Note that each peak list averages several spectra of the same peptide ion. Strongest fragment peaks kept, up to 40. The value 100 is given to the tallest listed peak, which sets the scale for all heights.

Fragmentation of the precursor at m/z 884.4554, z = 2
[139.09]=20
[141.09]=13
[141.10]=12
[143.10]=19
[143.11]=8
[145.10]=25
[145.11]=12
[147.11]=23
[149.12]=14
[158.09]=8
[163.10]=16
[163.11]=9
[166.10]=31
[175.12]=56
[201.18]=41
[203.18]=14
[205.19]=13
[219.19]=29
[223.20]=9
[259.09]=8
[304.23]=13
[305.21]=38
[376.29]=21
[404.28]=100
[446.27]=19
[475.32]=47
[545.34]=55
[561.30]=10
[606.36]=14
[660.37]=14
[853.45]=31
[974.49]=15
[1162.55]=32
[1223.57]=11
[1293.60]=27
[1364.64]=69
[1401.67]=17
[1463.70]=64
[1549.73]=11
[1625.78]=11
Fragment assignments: y1-NH3 at 158.09 | y1 at 175.12 | tag ion at 305.21 | a1 at 376.29 | b1 at 404.28 | y4 at 446.27 | b2 at 475.32 | y5 at 545.34 | b3 at 606.36 | y6 at 660.37 | y9 at 974.49 | y11 at 1162.55 | b9 at 1223.57 | y12 at 1293.60 | y13 at 1364.64 | b12-NH3 at 1463.70
Call: [iTRAQ8plex]-VAMGMGQEDVSALR
Assignment confidence: high, 99%
Molecular formula: C66[13C]7H126N21[15N]O24S2; Monoisotopic mass: 1766.8962 Da; Intensity explained: 59%; Cleavages seen: 8 of 13

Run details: Sample source (organism): Escherichia coli. The data were collected using HCD fragmentation.